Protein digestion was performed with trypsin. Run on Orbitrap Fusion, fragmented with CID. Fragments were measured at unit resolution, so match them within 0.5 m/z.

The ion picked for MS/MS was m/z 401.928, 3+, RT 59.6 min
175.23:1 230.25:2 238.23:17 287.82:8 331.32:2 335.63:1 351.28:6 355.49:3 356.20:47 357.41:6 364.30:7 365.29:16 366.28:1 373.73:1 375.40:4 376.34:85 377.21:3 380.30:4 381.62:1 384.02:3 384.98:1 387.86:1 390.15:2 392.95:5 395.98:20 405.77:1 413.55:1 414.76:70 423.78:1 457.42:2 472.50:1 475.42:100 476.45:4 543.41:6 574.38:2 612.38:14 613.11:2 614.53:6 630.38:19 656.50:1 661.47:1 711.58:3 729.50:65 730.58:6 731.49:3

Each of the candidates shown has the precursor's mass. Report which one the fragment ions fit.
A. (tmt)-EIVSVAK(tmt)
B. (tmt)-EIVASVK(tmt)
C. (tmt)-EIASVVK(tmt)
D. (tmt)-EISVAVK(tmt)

C, i.e. (tmt)-EIASVVK(tmt). b and y ions matched in the spectrum: 4 for A, 7 for B, 13 for C and 7 for D.

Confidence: 99%
Assigned peaks: y2(2+) (238.23), y3(2+) (287.82), b5-18(2+) (356.20), b5(2+) (365.29), y1 (376.34), y1+i (377.21), p-18(3+) (395.98), b6(2+) (414.76), y2 (475.42), y2+i (476.45), b3 (543.41), b4-18 (612.38), b4 (630.38), y4 (661.47), b5-18 (711.58), b5 (729.50), b5+i (730.58)